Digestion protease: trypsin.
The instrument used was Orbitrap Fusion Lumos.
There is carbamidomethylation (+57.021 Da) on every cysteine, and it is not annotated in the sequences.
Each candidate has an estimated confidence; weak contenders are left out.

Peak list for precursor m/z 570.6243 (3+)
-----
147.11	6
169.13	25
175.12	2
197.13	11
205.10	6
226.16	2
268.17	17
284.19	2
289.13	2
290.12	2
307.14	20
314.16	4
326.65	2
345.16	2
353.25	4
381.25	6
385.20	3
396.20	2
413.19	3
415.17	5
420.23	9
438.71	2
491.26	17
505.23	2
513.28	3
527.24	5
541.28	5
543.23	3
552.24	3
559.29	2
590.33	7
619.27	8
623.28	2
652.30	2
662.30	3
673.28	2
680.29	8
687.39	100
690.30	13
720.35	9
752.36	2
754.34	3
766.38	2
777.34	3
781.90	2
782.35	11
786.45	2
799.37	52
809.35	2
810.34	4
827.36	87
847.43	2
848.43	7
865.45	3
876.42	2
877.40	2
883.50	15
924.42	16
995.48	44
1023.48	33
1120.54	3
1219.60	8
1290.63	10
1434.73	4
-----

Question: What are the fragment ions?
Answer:
  147.11 y1+
  169.13 internal PV-CO
  197.13 internal PV
  205.10 b2+
  268.17 internal PVA
  289.13 y2-H2O+
  290.12 y2-NH3+
  307.14 y2+
  345.16 internal ALC
  381.25 internal PVAL
  385.20 a4+
  413.19 b4+
  415.17 internal HNY
  420.23 y3+
  491.26 y4+
  527.24 b5+
  541.28 internal PVALC
  552.24 internal HNYH
  590.33 y5+
  662.30 a6+
  687.39 y6+
  690.30 b6+
  781.90 y14++
  786.45 y7+
  799.37 a7+
  809.35 b7-H2O+
  810.34 b7-NH3+
  827.36 b7+
  883.50 y8+
  924.42 b8+
  1023.48 b9+
  1120.54 b10+
  1219.60 b11+
  1290.63 b12+
  1434.73 y12+

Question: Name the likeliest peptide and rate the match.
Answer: FGAHNYHPVPVALCK
Assignment confidence: 0.99

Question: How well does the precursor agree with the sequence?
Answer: Referenced to the computed m/z of 570.6242, the error is +0.2 ppm.